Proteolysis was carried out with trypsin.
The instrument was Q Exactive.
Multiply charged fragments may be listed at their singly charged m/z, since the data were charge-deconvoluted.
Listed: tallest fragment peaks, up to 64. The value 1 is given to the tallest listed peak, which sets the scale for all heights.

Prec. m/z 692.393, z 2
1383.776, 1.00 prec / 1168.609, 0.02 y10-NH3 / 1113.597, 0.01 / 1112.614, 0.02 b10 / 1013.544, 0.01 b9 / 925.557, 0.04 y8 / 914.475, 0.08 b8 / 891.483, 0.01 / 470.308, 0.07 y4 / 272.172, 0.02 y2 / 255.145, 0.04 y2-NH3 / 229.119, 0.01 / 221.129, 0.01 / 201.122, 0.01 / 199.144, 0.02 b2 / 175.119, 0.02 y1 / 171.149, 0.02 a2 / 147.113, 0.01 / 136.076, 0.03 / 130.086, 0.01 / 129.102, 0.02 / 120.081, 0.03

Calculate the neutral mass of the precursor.
1382.771 Da, which is the difference m/z − 1.00728 multiplied by 2.

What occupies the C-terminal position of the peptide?
Arginine, R.

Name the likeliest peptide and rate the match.
VVMELRADVVPR (99%)